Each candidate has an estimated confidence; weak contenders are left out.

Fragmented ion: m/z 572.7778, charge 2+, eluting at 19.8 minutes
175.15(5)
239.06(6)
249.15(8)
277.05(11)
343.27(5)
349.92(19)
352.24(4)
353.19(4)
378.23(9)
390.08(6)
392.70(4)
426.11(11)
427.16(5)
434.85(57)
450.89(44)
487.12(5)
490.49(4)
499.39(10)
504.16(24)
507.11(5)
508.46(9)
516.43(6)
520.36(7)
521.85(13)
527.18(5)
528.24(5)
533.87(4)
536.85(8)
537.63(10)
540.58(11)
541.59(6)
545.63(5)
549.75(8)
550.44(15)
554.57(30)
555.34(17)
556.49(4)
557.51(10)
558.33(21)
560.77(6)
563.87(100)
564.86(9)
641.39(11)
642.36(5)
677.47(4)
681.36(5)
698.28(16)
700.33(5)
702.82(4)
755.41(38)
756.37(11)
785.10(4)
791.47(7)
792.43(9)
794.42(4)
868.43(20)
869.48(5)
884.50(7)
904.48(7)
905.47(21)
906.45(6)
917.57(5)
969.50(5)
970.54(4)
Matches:
  FELGH(cam)NGASR (confidence 75%)
Observed mass: 1143.541 Da
Ions assigned: {"563.87": "precursor-H2O²⁺", "434.85": "y8²⁺", "755.41": "y7", "504.16": "y5", "868.43": "y8", "349.92": "y6²⁺", "698.28": "y6", "277.05": "b2", "756.37": "y7+i", "641.39": "b5", "499.39": "y9²⁺", "378.23": "y7²⁺ or b6²⁺", "249.15": "a2", "681.36": "y6-NH3", "642.36": "b5+i", "487.12": "y5-NH3", "175.15": "y1", "869.48": "y8+i", "794.42": "b7-H2O"}

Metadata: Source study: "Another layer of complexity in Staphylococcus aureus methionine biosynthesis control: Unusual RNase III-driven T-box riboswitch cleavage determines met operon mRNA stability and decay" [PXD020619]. Sampled organism(s): Staphylococcus aureus subsp. aureus str. Newman. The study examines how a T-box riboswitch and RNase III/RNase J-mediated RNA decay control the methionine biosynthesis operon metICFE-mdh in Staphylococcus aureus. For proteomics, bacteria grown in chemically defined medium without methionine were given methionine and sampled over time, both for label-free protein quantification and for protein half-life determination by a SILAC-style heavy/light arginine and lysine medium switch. The sample: strain: Newman; material: cells; medium: chemically defined medium without methionine; treatment: methionine addition after methionine deprivation; dose: 10 mM methionine; time: 60 min after methionine addition; method: Orbitrap Elite, label-free. Peptides were generated by digestion with trypsin. Fragmentation was carried out by CID. Expect fragment mass errors of up to 0.5 m/z.